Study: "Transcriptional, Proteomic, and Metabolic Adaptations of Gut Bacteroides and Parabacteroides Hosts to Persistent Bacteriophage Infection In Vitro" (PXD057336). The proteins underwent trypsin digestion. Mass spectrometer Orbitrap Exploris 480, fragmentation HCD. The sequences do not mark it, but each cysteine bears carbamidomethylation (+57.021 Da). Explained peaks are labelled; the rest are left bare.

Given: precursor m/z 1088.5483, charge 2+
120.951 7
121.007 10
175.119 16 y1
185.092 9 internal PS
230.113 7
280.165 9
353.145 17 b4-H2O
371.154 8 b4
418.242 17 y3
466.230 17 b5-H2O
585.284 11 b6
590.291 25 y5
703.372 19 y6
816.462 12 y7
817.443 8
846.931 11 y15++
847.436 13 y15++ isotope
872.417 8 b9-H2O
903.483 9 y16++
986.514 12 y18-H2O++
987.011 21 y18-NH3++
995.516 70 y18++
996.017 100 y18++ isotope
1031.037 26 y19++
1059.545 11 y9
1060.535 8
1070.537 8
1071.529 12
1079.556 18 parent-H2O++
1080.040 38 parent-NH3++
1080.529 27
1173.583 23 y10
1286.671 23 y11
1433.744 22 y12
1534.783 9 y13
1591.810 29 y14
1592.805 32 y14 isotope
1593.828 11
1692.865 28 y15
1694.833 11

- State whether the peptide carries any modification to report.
  No modification to report.

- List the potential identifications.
  DAPSLTGTFLNNEILGDKDR, very high

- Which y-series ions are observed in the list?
  y1, y3, y5, y6, y7, y9, y10, y11, y12, y13, y14, y15, y16, y18 and y19.

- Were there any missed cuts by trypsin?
  Missed cleavage count: 1; located after K18.

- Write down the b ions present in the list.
  b4 and b6.

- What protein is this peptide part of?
  FHA domain-containing protein (DWX27_05080, A0A3E4L223, Bacteroides intestinalis), residues 132 to 151 (shared; other genes: 3).